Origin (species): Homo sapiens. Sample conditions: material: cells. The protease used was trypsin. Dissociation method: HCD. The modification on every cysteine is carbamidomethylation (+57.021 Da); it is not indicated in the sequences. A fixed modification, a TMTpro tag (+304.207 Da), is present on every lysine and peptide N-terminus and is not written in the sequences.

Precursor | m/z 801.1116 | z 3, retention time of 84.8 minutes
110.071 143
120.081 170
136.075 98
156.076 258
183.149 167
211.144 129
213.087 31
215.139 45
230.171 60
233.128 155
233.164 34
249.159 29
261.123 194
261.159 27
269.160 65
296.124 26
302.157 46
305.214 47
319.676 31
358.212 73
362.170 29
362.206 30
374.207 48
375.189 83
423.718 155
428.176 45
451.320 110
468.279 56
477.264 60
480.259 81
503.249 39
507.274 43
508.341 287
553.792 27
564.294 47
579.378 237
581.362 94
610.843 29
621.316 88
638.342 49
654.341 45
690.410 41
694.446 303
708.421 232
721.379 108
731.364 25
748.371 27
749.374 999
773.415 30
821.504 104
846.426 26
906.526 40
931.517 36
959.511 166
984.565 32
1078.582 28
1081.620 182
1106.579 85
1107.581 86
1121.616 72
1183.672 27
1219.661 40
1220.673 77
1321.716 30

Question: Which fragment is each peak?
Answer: 749.374 = b5 | 508.341 = y2 | 579.378 = y3 | 708.421 = y4 | 261.123 = internal PY | 1081.620 = y7 | 120.081 = F immonium | 183.149 = internal PL-CO | 959.511 = b7 | 233.128 = internal PY-CO | 211.144 = internal PL | 451.320 = y1 | 721.379 = a5 | 821.504 = y5 | 136.075 = Y immonium | 621.316 = b4 | 1107.581 = b8 iso1 | 1106.579 = b8 | 358.212 = internal PLF | 477.264 = b2 | 374.207 = internal PYI | 305.214 = whole tag | 564.294 = b3 | 215.139 = internal LT | 690.410 = y4-H2O | 1219.661 = b9 | 503.249 = internal PYIE | 931.517 = a7 | 233.164 = internal LF-CO | 984.565 = y6 | 362.206 = internal FLT | 362.170 = internal TPY | 1078.582 = a8 | 261.159 = internal LF | 846.426 = b6 | 731.364 = b5-H2O

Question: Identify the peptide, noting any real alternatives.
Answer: GDSGQPLFLTPYIEAGK (prob. 99%)

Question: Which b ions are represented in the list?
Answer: b2, b3, b4, b5, b6, b7, b8 and b9.

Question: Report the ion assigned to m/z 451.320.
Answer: The ion y1 gives the peak at m/z 451.320; it corresponds to the last residue (K), charge 1+.